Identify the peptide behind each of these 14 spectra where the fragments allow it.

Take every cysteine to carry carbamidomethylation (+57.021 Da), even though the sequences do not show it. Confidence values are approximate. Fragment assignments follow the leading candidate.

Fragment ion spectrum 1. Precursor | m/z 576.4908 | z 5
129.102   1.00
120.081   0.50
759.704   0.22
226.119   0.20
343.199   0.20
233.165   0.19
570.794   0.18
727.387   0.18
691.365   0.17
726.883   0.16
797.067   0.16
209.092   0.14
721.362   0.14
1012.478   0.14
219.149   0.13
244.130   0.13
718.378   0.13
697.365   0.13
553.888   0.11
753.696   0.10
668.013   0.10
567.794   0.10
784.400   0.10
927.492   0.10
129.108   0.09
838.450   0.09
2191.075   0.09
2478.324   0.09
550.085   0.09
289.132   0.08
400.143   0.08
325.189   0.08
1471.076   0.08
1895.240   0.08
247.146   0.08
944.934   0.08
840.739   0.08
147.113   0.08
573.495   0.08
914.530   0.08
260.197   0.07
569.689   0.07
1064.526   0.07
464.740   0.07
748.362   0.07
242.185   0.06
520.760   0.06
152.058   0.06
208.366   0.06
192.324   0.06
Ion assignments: {"147.113": "y1 +K", "260.197": "y2 +L", "697.365": "y6", "784.400": "y7 +S", "1012.478": "y9 +NN", "570.794": "y10++ +K", "691.365": "y13++ +AGI", "726.883": "y14++ +A", "927.492": "y17++ +CKI", "797.067": "y21+++", "244.130": "b2 +DK", "343.199": "b3 +V", "718.378": "b6 +FLD", "129.102": "y1-H2O", "242.185": "y2-H2O", "226.119": "b2-H2O", "325.189": "b3-H2O", "120.081": "imm. F", "727.387": "y14++ M+1"}
Sequence: DKVFLDCFCKIAAGIKNNSN(+0.98)GHQLK
Chance of being right: 90%
Mods: deamidation on N20
Bond coverage: 13 of 24
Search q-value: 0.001

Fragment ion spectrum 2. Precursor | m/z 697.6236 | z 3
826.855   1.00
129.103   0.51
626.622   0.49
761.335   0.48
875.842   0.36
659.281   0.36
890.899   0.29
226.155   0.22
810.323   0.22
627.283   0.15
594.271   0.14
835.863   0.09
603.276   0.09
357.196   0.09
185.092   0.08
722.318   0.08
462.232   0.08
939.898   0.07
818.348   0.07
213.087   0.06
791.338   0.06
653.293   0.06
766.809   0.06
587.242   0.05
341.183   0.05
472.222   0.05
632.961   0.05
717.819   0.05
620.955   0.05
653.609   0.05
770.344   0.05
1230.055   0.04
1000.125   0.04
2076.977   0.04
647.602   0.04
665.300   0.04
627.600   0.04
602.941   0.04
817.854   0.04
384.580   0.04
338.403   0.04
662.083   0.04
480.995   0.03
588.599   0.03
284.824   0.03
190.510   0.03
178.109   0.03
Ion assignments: {"462.232": "y4", "722.318": "y6 +ME", "587.242": "y9++ +RQS(+79.97)", "766.809": "y12++ +ETE", "810.323": "y13++ +S", "875.842": "y14++ +M", "939.898": "y15++ +K", "659.281": "y16+++ +P", "213.087": "b2 +DP", "341.183": "b3 +K", "472.222": "b4 +M", "791.338": "y7-H3PO4", "653.293": "y11-H3PO4++", "717.819": "y12-H3PO4++", "761.335": "y13-H3PO4++", "826.855": "y14-H3PO4++", "890.899": "y15-H3PO4++", "185.092": "a2", "226.155": "internal PK", "357.196": "internal PKM"}
Sequence: DPKMSETERQS(+79.97)MESERA
Chance of being right: 95%
Mods: phosphorylation on S11
Bond coverage: 8 of 16
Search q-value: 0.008

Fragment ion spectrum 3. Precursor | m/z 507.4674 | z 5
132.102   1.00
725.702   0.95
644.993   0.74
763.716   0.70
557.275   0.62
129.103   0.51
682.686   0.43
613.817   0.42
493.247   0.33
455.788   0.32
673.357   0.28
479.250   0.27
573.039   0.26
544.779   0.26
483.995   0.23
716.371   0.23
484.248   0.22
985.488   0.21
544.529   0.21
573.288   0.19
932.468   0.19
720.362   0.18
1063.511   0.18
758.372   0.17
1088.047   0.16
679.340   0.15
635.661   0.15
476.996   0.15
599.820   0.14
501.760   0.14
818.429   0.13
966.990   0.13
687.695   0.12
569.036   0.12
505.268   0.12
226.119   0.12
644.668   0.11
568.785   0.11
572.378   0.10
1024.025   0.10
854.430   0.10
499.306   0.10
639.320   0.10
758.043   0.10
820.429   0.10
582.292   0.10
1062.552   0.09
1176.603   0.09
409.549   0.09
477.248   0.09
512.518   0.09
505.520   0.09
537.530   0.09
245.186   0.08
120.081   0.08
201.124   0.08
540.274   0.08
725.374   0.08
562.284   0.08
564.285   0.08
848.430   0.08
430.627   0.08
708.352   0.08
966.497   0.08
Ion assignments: {"132.102": "y1 +L", "245.186": "y2 +L", "848.430": "b7", "985.488": "b8 +H", "493.247": "b8++", "557.275": "b9++ +Q", "613.817": "b10++ +L", "409.549": "b10+++", "679.340": "b11++ +M", "854.430": "b14++ +GHR", "966.990": "b16++ +PQ", "644.993": "b16+++", "682.686": "b17+++ +L", "1088.047": "b18++ +E", "725.702": "b18+++", "763.716": "b19+++ +N", "226.119": "b2-H2O", "820.429": "a7", "582.292": "internal PQLEN"}
Sequence: DKADRVYHQLMGHRPQLENLL
Chance of being right: 98%
Mods: none
Bond coverage: 11 of 20
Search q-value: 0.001

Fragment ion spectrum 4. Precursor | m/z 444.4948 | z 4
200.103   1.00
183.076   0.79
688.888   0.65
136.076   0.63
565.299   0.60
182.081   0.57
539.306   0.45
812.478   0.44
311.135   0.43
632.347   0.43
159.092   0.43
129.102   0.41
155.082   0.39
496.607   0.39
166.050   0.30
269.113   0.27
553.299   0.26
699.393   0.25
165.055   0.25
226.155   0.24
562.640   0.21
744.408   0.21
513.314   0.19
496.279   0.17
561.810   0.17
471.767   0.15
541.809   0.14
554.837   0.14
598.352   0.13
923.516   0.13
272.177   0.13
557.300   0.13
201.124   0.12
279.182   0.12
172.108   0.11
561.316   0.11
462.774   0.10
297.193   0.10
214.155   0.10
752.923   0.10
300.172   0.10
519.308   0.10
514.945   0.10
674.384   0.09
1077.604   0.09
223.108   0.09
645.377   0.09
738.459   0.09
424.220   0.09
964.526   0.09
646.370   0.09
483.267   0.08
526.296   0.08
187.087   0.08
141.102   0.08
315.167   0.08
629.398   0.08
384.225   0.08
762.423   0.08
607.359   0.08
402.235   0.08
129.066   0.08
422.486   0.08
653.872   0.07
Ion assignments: {"182.081": "y1 +Y", "269.113": "y2 +S", "565.299": "y5 +PKA", "964.526": "y8 +KRD", "1077.604": "y9 +L", "539.306": "y9++", "632.347": "y10++ +W", "688.888": "y11++ +L", "752.923": "y12++ +Q", "200.103": "b2 +AQ", "744.408": "y12-NH3++", "183.076": "b2-NH3", "172.108": "a2", "226.155": "internal PK", "272.177": "internal LW-CO", "297.193": "internal PKA", "300.172": "internal LW", "384.225": "internal PKAS", "513.314": "internal LKRD", "136.076": "imm. Y", "159.092": "imm. W"}
Sequence: AQAQLWLKRDPKASY
Chance of being right: 99%
Mods: none
Bond coverage: 9 of 14
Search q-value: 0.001

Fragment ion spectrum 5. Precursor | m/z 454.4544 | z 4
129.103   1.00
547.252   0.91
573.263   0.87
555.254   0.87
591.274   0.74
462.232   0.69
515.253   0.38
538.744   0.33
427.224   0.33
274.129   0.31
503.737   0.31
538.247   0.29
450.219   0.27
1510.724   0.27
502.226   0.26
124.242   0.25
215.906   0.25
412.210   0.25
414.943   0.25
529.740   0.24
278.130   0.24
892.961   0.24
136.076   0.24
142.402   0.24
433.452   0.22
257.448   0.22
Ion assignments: {"462.232": "y4", "591.274": "y5 +E", "503.737": "b8++", "547.252": "b9++ +S", "573.263": "y5-H2O", "538.247": "b9-H2O++", "538.744": "b9-NH3++", "502.226": "internal ESER"}
Sequence: KM(+15.99)SETERQSMESERA
Chance of being right: 65%
Alternative assignments: KMSETERQSM(+15.99)ESERA (confidence 25%)
The fragments leave the site open.

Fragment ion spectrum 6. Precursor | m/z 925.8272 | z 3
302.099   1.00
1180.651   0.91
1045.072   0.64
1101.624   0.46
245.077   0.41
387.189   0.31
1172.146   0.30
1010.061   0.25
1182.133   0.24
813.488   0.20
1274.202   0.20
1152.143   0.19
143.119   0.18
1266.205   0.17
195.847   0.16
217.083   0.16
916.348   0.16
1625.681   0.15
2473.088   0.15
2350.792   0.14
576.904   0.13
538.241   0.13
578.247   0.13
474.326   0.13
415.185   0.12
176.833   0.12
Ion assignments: {"813.488": "y7", "1045.072": "y18++", "1101.624": "y19++ +L", "1152.143": "y20++ +T", "1180.651": "y21++ +G", "245.077": "b2 +DE", "302.099": "b3 +G", "415.185": "b4 +I", "1172.146": "y21-NH3++", "217.083": "a2", "387.189": "a4"}
Sequence: DEGIGTLAENLLEALREHPDVNKKI selected as M+1
Chance of being right: 90%
Mods: none
Bond coverage: 7 of 24
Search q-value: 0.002

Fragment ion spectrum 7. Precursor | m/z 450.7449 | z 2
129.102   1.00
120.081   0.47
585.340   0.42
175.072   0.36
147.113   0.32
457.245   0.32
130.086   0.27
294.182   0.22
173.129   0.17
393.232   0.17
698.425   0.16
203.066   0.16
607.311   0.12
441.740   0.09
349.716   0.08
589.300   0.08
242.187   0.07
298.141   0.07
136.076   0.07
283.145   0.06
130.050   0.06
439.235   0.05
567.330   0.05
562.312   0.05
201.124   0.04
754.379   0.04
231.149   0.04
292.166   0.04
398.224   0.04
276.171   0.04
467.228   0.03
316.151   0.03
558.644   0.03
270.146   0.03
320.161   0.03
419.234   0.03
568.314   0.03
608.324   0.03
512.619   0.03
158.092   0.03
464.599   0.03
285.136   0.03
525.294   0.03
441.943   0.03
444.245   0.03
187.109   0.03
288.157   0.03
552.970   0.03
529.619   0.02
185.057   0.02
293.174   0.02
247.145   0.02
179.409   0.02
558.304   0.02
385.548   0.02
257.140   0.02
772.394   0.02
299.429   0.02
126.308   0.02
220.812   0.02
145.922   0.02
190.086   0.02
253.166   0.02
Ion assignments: {"147.113": "y1 +K", "294.182": "y2 +F", "457.245": "y3 +Y", "585.340": "y4 +K", "293.174": "y4++", "698.425": "y5 +I", "349.716": "y5++", "393.232": "y6++ +S", "203.066": "b2 +DS", "316.151": "b3 +I", "444.245": "b4 +K", "607.311": "b5 +Y", "754.379": "b6 +F", "129.102": "y1-H2O", "130.086": "y1-NH3", "276.171": "y2-H2O", "439.235": "y3-H2O", "567.330": "y4-H2O", "568.314": "y4-NH3", "185.057": "b2-H2O", "298.141": "b3-H2O", "589.300": "b5-H2O", "175.072": "a2", "288.157": "a3", "441.740": "prec-H2O++", "173.129": "internal SI-CO", "201.124": "internal SI", "242.187": "internal IK", "292.166": "internal KY", "120.081": "imm. F", "136.076": "imm. Y"}
Sequence: DSIKYFK
Chance of being right: 99%
Mods: none
Bond coverage: 6 of 6
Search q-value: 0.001

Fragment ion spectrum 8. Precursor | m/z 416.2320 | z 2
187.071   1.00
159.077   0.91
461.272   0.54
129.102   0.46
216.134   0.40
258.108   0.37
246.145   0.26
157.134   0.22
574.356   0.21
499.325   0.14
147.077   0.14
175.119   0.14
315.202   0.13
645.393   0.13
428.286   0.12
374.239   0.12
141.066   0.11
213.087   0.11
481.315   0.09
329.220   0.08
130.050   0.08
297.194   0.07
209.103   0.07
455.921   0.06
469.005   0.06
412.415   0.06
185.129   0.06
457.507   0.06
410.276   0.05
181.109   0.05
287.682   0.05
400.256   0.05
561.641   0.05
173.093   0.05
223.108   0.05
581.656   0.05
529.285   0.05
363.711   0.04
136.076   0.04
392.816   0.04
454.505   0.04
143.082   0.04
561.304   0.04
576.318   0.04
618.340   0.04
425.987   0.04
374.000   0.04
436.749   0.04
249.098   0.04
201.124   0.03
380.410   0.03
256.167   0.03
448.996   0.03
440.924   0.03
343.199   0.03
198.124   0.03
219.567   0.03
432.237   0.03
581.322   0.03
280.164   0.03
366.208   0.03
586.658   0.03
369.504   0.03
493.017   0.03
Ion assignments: {"147.077": "y1 +Q", "246.145": "y2 +V", "374.239": "y3 +K", "461.272": "y4 +S", "574.356": "y5 +I", "287.682": "y5++", "645.393": "y6 +A", "187.071": "b2 +DA", "258.108": "b3 +A", "343.199": "b7++", "130.050": "y1-NH3", "159.077": "a2", "143.082": "internal AA", "157.134": "internal AI-CO", "185.129": "internal AI", "198.124": "internal SK-H2O", "201.124": "internal IS", "216.134": "internal SK", "256.167": "internal AAI", "297.194": "internal SKV-H2O", "315.202": "internal SKV", "329.220": "internal ISK", "400.256": "internal AISK", "428.286": "internal ISKV"}
Sequence: DAAISKVQ
Chance of being right: 99%
Mods: none
Bond coverage: 6 of 7
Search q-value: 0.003

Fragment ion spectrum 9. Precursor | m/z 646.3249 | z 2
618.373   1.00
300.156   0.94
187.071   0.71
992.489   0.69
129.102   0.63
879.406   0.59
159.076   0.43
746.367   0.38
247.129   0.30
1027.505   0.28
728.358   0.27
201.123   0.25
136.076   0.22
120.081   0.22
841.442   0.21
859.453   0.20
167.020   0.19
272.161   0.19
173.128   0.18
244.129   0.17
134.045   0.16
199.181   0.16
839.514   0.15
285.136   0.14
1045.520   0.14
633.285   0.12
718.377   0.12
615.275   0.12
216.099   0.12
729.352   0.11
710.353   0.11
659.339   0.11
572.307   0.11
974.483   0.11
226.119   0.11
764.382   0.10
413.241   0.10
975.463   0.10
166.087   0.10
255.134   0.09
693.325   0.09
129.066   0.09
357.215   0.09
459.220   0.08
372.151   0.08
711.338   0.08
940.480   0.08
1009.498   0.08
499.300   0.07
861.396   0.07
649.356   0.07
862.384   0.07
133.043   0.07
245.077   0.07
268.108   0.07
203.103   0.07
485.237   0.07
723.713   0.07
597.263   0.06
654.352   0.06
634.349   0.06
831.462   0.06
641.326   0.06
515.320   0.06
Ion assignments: {"134.045": "y1 +D", "247.129": "y2 +I", "764.382": "y7", "879.406": "y8 +N(+0.98)", "992.489": "y9 +L", "187.071": "b2 +DA", "300.156": "b3 +I", "413.241": "b4 +L", "1045.520": "b10", "746.367": "y7-H2O", "861.396": "y8-H2O", "862.384": "y8-NH3", "974.483": "y9-H2O", "975.463": "y9-NH3", "940.480": "b9-H2O", "1027.505": "b10-H2O", "159.076": "a2", "272.161": "a3", "173.128": "internal SI-CO", "201.123": "internal SI", "216.099": "internal NT", "244.129": "internal N(+0.98)K", "357.215": "internal LN(+0.98)K", "459.220": "internal N(+0.98)KNT"}
Sequence: DAILN(+0.98)KNTSSID
Chance of being right: 80%
Alternative assignments: DAILNKN(+0.98)TSSID (confidence 20%)
The fragments leave the site open.

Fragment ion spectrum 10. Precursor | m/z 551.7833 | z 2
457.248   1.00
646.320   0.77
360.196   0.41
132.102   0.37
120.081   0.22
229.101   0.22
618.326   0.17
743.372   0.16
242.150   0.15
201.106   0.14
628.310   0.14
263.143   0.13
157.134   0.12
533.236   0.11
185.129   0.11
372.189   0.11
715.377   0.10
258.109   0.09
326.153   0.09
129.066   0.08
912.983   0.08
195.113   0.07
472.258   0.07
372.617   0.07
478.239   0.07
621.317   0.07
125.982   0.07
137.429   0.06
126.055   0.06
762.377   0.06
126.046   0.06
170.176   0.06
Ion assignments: {"132.102": "y1 +L", "263.143": "y2 +M", "360.196": "y3 +P", "457.248": "y4 +P", "185.129": "b2 +LA", "242.150": "b3 +G", "646.320": "b7", "743.372": "b8 +P", "628.310": "b7-H2O", "157.134": "a2", "618.326": "a7", "715.377": "a8", "129.066": "internal AG", "195.113": "internal PP", "201.106": "internal PM-CO", "229.101": "internal PM", "258.109": "internal GAE", "326.153": "internal PPM", "120.081": "imm. F"}
Sequence: LAGAEGFPPML
Chance of being right: 99%
Mods: none
Bond coverage: 6 of 10
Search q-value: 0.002

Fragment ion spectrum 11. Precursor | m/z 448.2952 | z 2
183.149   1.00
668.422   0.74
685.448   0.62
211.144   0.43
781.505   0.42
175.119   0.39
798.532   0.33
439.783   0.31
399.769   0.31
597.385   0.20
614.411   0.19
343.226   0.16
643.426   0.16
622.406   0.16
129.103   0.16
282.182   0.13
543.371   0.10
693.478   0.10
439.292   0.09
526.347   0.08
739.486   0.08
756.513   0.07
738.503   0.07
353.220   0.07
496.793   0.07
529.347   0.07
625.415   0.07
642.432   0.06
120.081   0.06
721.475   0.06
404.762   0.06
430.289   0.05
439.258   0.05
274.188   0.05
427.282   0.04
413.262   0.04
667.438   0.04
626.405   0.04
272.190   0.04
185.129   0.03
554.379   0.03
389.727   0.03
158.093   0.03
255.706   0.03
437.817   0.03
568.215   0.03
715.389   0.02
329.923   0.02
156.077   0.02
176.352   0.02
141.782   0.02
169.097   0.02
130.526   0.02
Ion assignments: {"175.119": "y1 +R", "274.188": "y2 +V", "430.289": "y3 +R", "543.371": "y4 +L", "272.190": "y4++", "614.411": "y5 +A", "685.448": "y6 +A", "343.226": "y6++", "798.532": "y7 +L", "399.769": "y7++", "211.144": "b2 +PL", "282.182": "b3 +A", "353.220": "b4 +A", "622.406": "b6 +LR", "721.475": "b7 +V", "158.093": "y1-NH3", "413.262": "y3-NH3", "526.347": "y4-NH3", "597.385": "y5-NH3", "668.422": "y6-NH3", "781.505": "y7-NH3", "183.149": "a2", "693.478": "a7", "439.292": "prec-H2O++", "439.783": "prec-NH3++", "185.129": "internal LA"}
Sequence: PLAALRVR
Chance of being right: 99%
Mods: none
Bond coverage: 7 of 7
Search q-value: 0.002

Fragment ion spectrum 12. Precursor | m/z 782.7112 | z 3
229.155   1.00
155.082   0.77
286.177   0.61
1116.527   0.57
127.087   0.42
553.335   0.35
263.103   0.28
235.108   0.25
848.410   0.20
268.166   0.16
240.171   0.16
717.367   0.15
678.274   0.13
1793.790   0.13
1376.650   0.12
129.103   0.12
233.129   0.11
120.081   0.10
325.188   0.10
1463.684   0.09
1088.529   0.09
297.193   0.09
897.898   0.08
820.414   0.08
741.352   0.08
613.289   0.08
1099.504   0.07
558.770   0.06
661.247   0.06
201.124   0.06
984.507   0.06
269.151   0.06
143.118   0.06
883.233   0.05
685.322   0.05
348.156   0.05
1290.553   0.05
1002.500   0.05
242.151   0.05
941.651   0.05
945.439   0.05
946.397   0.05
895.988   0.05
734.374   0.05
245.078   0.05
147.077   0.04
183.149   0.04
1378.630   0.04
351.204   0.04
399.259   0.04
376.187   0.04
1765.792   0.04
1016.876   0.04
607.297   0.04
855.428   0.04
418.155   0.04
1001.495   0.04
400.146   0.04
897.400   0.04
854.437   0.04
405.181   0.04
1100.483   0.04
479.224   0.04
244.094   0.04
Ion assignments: {"229.155": "y2 +PL", "286.177": "y3 +G", "399.259": "y4 +I", "553.335": "y6 +PG", "263.103": "b2 +DF", "376.187": "b3 +L", "717.367": "b6 +QGR", "848.410": "b7 +M", "1116.527": "b10 +PGN", "558.770": "b10++", "607.297": "b11++ +P", "1376.650": "b12 +Y", "1463.684": "b13 +S", "1793.790": "b16 +SNE", "897.400": "b16++", "268.166": "y3-H2O", "1099.504": "b10-NH3", "235.108": "a2", "820.414": "a7", "1088.529": "a10", "1765.792": "a16", "127.087": "internal PG-CO", "155.082": "internal PG", "242.151": "internal LQ", "244.094": "internal NE", "325.188": "internal PGIG", "348.156": "internal PYS", "418.155": "internal SSNE", "678.274": "internal PYSSNE", "120.081": "imm. F"}
Sequence: DFLQGRMPGNPYSSNEPGIGPL
Chance of being right: 99%
Mods: none
Bond coverage: 12 of 21
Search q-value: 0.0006

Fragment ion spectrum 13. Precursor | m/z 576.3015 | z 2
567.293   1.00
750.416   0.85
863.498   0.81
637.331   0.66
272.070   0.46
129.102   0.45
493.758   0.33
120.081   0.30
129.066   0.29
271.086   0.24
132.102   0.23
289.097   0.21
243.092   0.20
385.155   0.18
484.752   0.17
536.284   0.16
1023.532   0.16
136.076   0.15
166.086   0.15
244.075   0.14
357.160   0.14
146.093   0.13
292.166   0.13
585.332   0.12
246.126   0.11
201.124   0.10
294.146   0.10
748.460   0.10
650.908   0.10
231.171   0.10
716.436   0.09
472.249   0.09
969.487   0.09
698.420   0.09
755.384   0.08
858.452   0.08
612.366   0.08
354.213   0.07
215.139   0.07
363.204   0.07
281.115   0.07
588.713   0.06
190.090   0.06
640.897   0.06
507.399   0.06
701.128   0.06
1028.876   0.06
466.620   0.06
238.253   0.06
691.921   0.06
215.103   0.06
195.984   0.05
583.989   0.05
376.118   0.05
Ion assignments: {"166.086": "y1 +F", "281.115": "y2 +D", "536.284": "y4 +RV", "637.331": "y5 +T", "750.416": "y6 +L", "863.498": "y7 +I", "1023.532": "y8 +C", "289.097": "b2 +QC", "493.758": "b8++", "271.086": "b2-H2O", "272.070": "b2-NH3", "385.155": "b3-NH3", "755.384": "b6-NH3", "969.487": "b8-NH3", "484.752": "b8-H2O++", "567.293": "prec-H2O++", "215.103": "internal VD", "215.139": "internal LT", "472.249": "internal TRVD", "120.081": "imm. F"}
Sequence: QCILTRVDF
Chance of being right: 90%
Mods: only the fixed ones
Bond coverage: 7 of 8
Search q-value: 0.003

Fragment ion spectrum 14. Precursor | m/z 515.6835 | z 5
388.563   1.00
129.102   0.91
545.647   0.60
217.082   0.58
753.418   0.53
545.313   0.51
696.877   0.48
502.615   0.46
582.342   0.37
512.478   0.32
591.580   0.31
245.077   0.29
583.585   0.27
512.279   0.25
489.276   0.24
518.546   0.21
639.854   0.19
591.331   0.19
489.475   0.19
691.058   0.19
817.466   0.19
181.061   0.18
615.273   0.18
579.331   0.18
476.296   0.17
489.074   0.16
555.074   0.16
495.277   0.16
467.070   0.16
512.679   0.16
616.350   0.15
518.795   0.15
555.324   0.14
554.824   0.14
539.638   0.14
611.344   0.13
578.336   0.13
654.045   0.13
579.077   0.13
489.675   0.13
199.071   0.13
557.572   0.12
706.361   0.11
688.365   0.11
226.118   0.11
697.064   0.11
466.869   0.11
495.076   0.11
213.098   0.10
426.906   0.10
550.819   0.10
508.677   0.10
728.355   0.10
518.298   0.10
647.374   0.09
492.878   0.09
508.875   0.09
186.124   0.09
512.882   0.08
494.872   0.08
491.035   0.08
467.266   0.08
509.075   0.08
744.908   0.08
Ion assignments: {"213.098": "y2 +HG", "582.342": "y11++", "388.563": "y11+++", "639.854": "y12++ +N(+0.98)", "426.906": "y12+++", "696.877": "y13++ +N", "753.418": "y14++ +L", "502.615": "y14+++", "817.466": "y15++ +K", "545.313": "y15+++", "578.336": "y16+++ +V", "616.350": "y17+++ +N", "654.045": "y18+++ +L", "466.869": "y21^5 +NKQ", "245.077": "b2 +DE", "615.273": "b5 +NKQ", "728.355": "b6 +L", "706.361": "b12++", "467.266": "y9-NH3++", "688.365": "y13-NH3++", "744.908": "y14-NH3++", "217.082": "a2", "512.279": "prec-NH3^5", "467.070": "y21^5 M+1", "512.478": "prec-NH3^5 M+1", "512.679": "prec-NH3^5 M+2", "512.882": "prec-NH3^5 M+3", "545.647": "y15+++ M+1"}
Sequence: DENKQLNVKLNN(+0.98)GRVANLRIAHG
Chance of being right: 90%
Mods: deamidation on N12
Bond coverage: 10 of 22
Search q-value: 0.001

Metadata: The proteins were cleaved with Asp-N. Instrument and fragmentation method: Orbitrap Exploris 480, HCD.